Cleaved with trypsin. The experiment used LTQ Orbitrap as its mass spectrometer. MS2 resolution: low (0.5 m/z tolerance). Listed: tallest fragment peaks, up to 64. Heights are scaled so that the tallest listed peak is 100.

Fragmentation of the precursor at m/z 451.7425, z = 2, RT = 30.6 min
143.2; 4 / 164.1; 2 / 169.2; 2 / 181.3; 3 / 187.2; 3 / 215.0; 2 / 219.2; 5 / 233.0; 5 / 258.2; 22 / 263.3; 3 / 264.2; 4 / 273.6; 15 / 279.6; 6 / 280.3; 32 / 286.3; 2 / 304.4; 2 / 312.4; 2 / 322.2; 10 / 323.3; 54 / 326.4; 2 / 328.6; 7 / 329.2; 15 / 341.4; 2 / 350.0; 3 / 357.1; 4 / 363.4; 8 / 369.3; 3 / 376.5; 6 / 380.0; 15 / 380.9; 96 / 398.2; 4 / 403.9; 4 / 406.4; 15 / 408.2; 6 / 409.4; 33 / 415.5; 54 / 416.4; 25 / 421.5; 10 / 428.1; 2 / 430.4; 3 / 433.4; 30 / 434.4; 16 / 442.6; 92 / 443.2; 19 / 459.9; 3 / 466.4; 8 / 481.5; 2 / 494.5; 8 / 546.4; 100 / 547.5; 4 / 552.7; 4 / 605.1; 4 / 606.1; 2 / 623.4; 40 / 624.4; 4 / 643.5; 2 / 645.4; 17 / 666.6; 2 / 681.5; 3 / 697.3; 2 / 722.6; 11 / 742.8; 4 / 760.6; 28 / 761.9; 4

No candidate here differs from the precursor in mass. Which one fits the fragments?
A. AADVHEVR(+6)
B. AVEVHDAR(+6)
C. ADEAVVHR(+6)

The answer is A. b and y ions that find a matching peak: 17 for A, 4 for B and 5 for C.

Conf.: high
Ions assigned: b2 = 143.2 | y1 = 181.3 | b3 = 258.2 | y2-NH3 = 263.3 | y4^2 = 273.6 | y2 = 280.3 | y5^2 = 323.3 | y6^2 = 380.9 | y3 = 409.4 | prec-H2O^2 = 442.6 | a5 = 466.4 | b5 = 494.5 | y4 = 546.4 | y4 iso1 = 547.5 | b6 = 623.4 | b6 iso1 = 624.4 | y5 = 645.4 | b7 = 722.6 | y6 = 760.6